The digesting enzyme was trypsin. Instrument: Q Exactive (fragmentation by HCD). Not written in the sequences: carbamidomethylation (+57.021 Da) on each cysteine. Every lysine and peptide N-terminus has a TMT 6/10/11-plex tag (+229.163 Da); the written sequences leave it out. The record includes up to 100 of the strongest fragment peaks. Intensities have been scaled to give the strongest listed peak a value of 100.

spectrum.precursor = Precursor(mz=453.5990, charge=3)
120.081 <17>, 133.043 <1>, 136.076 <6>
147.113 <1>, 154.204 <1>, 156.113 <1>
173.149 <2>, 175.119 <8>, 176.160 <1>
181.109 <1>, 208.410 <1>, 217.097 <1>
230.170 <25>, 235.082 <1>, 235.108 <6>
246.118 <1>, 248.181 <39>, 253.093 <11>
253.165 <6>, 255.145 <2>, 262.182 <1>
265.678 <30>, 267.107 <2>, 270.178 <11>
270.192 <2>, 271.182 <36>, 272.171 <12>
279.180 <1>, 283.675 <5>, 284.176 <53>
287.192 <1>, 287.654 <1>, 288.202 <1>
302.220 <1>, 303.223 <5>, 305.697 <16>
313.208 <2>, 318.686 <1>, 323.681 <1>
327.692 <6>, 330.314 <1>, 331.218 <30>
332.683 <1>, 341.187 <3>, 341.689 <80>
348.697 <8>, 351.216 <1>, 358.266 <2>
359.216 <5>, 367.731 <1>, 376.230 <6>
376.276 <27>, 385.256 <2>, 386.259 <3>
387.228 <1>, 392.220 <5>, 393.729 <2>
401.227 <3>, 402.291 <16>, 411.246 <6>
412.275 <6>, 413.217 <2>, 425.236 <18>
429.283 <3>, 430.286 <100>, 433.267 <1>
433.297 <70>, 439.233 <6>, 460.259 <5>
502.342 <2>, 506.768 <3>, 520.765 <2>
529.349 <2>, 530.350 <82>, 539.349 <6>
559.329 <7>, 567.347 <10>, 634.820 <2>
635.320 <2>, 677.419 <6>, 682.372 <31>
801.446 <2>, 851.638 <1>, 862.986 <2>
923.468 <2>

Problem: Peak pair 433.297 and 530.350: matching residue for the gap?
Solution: Gap: 97.053 | Match: proline (P) | Residue mass: 97.053

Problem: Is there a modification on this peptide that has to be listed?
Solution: No, none.

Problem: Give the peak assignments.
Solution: 120.081 imm. F, 230.170 intact tag, 253.093 int HD, 265.678 y3++, 284.176 b3++, 303.223 a1+, 331.218 b1+, 332.683 b4-H2O++, 341.689 b4++, 358.266 y1-H2O+, 376.276 y1+, 402.291 a2+, 412.275 b2-H2O+, 430.286 b2+, 433.297 y2+, 530.350 y3+, 539.349 a3+, 567.347 b3+, 677.419 y4+, 682.372 b4+

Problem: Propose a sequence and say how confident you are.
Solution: TVHDFPGK [high, 99%]

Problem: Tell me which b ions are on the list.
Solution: b1, b2, b3 and b4.